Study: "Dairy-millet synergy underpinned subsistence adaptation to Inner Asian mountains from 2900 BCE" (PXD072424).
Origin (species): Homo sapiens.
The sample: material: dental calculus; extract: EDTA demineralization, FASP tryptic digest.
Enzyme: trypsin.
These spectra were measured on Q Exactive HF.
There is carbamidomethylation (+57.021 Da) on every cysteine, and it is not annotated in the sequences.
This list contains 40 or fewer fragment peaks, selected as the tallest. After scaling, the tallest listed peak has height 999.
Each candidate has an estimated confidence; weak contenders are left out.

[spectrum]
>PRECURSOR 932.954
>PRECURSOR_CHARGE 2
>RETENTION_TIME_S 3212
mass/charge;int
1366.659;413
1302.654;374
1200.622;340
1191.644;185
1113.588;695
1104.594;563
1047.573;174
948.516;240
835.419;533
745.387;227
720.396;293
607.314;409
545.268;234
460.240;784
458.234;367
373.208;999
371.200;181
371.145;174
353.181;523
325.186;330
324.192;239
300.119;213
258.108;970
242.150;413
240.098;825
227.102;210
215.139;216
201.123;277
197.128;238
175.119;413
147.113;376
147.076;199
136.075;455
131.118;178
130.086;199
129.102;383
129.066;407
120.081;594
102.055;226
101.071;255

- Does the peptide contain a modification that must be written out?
  The answer is yes: oxidation on M6.

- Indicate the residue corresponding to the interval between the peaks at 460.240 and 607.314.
  Observed difference: 147.074. Matching residue: phenylalanine (F). Residue mass: 147.068.

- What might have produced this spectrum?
  1) EQLQDM[Oxidation]GLVDLFSPEK	very strong

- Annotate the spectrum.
  - immonium Q, 101.071
- a(1), 102.055
- immonium F, 120.081
- y(1)-H2O, 129.102
- y(1)-NH3, 130.086
- y(1), 147.113
- internal PE, 227.102
- b(2)-H2O, 240.098
- internal QL, 242.150
- b(2), 258.108
- b(3)-H2O, 353.181
- y(3), 373.208
- y(4), 460.240
- y(5), 607.314
- y(6), 720.396
- y(7), 835.419
- y(9), 1047.573
- y(10), 1104.594
- y(12)-CH4SO, 1302.654
- y(12), 1366.659

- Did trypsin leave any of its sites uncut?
  Zero.

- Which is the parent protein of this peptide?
  Antithrombin-III (SERPINC1, P01008), residues 365 to 380.

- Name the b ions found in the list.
  b2.

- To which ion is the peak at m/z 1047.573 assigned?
  The ion y(9) accounts for m/z 1047.573: the last 9 residues (LVDLFSPEK), charge 1+.